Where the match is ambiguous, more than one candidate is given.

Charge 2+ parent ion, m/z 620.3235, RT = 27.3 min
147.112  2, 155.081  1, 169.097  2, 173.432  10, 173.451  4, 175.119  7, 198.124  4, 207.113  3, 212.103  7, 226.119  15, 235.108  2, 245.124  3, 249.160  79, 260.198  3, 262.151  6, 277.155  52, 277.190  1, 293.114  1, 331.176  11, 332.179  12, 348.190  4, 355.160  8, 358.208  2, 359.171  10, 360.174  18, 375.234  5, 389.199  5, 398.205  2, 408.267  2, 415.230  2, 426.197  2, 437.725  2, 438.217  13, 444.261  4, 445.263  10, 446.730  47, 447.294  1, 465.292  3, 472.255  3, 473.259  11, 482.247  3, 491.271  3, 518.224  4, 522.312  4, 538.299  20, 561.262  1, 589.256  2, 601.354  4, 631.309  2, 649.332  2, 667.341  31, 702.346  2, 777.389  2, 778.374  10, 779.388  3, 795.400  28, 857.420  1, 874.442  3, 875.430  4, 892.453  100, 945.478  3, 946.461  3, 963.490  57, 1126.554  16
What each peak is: 175.119 is y(1) | 262.151 is y(2) | 375.234 is y(3) | 538.299 is y(4) | 667.341 is y(5) | 795.400 is y(6) | 398.205 is y(6)++ | 892.453 is y(7) | 446.730 is y(7)++ | 963.490 is y(8) | 482.247 is y(8)++ | 1126.554 is y(9) | 277.155 is b(2) | 348.190 is b(3) | 702.346 is b(6) | 245.124 is y(2)-NH3 | 358.208 is y(3)-NH3 | 649.332 is y(5)-H2O | 777.389 is y(6)-H2O | 778.374 is y(6)-NH3 | 389.199 is y(6)-H2O++ | 874.442 is y(7)-H2O | 875.430 is y(7)-NH3 | 437.725 is y(7)-H2O++ | 438.217 is y(7)-NH3++ | 945.478 is y(8)-H2O | 946.461 is y(8)-NH3 | 249.160 is a(2) | 169.097 is int AP | 198.124 is int PQ-CO | 207.113 is int YA-CO | 226.119 is int PQ | 235.108 is int YA | 293.114 is int EY | 355.160 is int PQE | 426.197 is int APQE | 518.224 is int PQEY | 631.309 is int PQEYL
Top candidate: IYAPQEYLSR
Certainty: good, 85%
Other candidates: LYAPQEYLSR, speculative, 10%
The sequence fits with Ile and with Leu.
Modifications: none
Calculated mass: 1238.6295 Da
Precursor mass error: +2.3 ppm
Share of listed intensity explained: 81%
Bonds covered: 9 of 9
Precursor neutral mass: 1238.632 Da

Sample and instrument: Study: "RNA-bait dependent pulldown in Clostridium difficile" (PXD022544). The sample was sourced from Clostridioides difficile 630. Experimental condition: strain: 630; material: cell lysate; extract: RNA-bait pull-down eluate (streptavidin beads). Enzyme: trypsin. Fragmentation: HCD; instrument: Orbitrap Fusion.